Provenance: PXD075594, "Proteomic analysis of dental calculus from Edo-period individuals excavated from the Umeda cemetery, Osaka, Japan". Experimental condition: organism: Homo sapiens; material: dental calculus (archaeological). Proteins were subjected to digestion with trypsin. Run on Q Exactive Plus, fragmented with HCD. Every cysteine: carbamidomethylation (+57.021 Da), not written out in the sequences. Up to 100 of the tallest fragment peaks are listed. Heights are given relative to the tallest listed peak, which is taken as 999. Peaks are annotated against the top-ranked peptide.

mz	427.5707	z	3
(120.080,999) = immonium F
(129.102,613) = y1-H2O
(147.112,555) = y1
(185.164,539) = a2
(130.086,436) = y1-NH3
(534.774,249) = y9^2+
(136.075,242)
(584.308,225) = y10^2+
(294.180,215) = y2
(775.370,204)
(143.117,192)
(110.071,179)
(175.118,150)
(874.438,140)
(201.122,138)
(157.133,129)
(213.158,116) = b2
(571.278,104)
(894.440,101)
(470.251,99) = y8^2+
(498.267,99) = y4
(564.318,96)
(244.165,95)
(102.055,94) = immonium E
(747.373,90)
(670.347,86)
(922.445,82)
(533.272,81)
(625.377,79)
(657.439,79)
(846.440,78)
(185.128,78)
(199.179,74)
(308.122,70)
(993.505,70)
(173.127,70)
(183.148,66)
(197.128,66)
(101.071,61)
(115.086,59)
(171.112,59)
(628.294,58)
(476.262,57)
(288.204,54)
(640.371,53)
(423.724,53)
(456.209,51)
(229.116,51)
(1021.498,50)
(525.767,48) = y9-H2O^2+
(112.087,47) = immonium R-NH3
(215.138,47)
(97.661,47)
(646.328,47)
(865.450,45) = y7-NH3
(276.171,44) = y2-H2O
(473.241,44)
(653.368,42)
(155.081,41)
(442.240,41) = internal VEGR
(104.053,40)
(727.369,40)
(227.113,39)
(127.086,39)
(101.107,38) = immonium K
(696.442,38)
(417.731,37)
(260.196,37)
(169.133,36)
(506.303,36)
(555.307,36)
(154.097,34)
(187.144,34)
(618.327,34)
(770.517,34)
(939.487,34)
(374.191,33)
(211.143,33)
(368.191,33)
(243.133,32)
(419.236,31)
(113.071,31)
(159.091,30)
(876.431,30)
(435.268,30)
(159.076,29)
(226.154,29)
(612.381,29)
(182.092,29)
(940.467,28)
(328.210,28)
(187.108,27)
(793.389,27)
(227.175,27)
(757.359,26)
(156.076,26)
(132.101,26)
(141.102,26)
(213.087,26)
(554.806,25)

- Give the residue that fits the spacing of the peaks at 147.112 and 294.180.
  The spacing of 147.068 matches phenylalanine (F), whose residue mass is 147.068.

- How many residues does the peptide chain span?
  Residue count: 11.

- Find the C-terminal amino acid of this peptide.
  Lysine, written K.

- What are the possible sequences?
    IVEGRLN[Deamidated]GFFK | high, 95%